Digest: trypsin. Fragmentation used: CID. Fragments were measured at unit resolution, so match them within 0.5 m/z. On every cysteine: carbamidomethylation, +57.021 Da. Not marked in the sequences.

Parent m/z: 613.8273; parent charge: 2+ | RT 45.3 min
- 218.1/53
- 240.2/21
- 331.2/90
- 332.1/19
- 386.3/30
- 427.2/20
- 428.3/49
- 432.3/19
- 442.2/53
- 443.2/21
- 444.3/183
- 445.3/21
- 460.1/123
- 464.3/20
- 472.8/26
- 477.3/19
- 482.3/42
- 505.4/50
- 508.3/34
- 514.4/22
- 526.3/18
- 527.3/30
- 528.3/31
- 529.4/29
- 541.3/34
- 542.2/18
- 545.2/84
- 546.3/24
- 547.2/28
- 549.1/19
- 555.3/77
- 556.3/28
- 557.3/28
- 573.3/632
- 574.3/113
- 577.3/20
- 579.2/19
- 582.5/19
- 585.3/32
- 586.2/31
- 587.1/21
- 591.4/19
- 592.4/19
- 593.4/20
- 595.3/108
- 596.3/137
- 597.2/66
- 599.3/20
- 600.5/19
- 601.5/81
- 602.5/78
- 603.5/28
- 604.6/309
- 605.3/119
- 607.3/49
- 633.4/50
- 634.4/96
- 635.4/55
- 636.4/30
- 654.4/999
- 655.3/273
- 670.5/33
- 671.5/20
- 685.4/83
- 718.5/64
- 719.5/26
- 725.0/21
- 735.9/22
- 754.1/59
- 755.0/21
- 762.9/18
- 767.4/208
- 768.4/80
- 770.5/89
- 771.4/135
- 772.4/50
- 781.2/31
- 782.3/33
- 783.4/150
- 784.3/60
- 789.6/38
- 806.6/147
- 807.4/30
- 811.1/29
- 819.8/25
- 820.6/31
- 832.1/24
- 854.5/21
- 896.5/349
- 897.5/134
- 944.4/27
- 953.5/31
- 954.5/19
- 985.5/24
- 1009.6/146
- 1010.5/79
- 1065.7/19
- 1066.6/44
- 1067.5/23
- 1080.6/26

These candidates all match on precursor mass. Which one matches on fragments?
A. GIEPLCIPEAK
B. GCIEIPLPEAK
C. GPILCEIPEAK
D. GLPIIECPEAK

B
b and y ions that find a matching peak: 10 for A, 15 for B, 9 for C and 8 for D.

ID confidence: 0.99
Fragment ions: 331.2 b3, 427.2 y4-NH3, 442.2 b4-H2O, 443.2 b4-H2O isotope, 444.3 y4, 445.3 y4 isotope, 460.1 b4, 545.2 a5, 555.3 b5-H2O, 556.3 b5-H2O isotope, 557.3 y5, 573.3 b5, 574.3 b5 isotope, 604.6 precursor-H2O++, 654.4 y6, 655.3 y6 isotope, 767.4 y7, 768.4 y7 isotope, 783.4 b7, 784.3 b7 isotope, 896.5 y8, 897.5 y8 isotope, 1009.6 y9, 1010.5 y9 isotope, 1080.6 b10